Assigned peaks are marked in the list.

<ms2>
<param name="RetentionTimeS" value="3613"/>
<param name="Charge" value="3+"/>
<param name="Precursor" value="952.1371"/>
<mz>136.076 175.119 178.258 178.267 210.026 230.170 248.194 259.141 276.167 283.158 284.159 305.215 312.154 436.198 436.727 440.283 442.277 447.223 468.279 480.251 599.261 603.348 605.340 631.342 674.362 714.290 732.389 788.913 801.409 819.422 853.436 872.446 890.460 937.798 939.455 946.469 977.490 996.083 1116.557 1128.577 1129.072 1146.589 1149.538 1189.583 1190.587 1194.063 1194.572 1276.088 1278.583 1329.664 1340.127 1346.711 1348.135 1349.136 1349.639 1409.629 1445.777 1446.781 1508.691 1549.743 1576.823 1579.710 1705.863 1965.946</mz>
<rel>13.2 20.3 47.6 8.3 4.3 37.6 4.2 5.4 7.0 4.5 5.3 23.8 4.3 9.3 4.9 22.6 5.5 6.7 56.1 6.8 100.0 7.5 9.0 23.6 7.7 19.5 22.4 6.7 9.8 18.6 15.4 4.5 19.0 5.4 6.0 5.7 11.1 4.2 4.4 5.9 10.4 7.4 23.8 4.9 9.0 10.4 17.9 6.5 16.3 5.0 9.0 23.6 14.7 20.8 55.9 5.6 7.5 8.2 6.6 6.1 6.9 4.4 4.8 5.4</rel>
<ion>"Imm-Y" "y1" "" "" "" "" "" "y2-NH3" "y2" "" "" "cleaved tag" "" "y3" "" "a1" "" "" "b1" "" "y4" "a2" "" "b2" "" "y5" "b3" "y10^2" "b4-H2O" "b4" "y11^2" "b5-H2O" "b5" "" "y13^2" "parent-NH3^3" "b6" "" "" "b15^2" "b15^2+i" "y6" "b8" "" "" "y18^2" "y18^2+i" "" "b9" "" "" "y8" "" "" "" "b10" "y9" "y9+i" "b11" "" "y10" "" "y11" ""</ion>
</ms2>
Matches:
- (tmtpro)-YYTSASGDEMVSLK(tmtpro)DYC(cam)TR [99%]
Formula: C111[13C]14H194N26[15N]4O41S2 | Monoisotopic mass: 2853.3810 Da | Bond coverage: 16 of 18 | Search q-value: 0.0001 | Protein: Heat shock protein HSP 90-alpha (Hsp90aa1, P07901) | Taxon: Mus musculus | Residues the ladder does not order: G7-D8, S12-L13

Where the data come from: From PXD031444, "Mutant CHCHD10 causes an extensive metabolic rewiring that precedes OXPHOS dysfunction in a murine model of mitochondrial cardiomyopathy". The sample was prepared from Mus musculus. The sample: material: heart. Enzyme: trypsin. Acquisition details: instrument Orbitrap Fusion Lumos, fragmentation HCD.